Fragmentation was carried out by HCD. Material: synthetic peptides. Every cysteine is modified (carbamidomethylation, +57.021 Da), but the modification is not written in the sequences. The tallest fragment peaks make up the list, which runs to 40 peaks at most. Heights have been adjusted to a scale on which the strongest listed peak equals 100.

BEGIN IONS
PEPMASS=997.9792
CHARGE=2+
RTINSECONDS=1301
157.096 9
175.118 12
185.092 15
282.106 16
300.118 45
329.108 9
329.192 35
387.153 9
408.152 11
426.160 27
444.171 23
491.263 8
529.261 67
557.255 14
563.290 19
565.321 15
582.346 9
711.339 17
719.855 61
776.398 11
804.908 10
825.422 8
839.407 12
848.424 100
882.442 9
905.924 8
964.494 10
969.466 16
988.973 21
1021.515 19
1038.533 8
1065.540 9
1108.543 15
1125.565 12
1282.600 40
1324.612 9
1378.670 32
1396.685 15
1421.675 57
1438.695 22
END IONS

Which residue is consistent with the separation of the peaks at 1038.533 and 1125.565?
For a gap of 87.032, the match is serine (S), with residue mass 87.032.

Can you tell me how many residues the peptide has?
The peptide has 21 residues.

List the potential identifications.
PSDSGLPSESGPSSGAPRPGR, 0.98

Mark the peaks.
a2+ at 157.096; y1+ at 175.118; b2+ at 185.092; b3-H2O+ at 282.106; b3+ at 300.118; y3+ at 329.192; b4+ at 387.153; b5-H2O+ at 426.160; b5+ at 444.171; y10++ at 491.263; a6+ at 529.261; b6+ at 557.255; y12++ at 563.290; y5-NH3+ at 565.321; y5+ at 582.346; y15-NH3++ at 711.339; y15++ at 719.855; y16++ at 776.398; y17++ at 804.908; y18-H2O++ at 839.407; y18++ at 848.424; y19++ at 905.924; y10-NH3+ at 964.494; precursor-H2O++ at 988.973; y11-NH3+ at 1021.515; y11+ at 1038.533; y12-NH3+ at 1108.543; y12+ at 1125.565; y14-NH3+ at 1324.612; y15-NH3+ at 1421.675; y15+ at 1438.695